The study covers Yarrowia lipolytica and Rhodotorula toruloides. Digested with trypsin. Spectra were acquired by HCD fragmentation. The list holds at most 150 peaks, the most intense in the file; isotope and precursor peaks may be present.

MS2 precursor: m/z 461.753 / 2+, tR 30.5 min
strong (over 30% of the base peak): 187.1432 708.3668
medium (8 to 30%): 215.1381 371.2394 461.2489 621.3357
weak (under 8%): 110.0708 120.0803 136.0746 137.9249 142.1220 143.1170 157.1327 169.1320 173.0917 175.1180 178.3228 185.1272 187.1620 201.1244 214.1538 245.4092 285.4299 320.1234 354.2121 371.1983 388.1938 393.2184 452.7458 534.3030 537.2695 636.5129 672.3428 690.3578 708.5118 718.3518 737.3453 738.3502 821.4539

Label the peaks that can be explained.
- 136.0746: Y immonium
- 175.1180: y(1)
- 187.1432: a(2)
- 201.1244: LS internal
- 215.1381: b(2)
- 354.2121: y(3)-NH3
- 371.2394: y(3)
- 452.7458: p-H2O 2+
- 534.3030: y(4)
- 621.3357: y(5)
- 690.3578: y(6)-H2O
- 708.3668: y(6)
- 821.4539: y(7)

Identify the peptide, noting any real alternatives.
TLSSYPVR
Reliability: confident, 99%

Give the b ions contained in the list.
b2.

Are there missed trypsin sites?
No missed cleavages.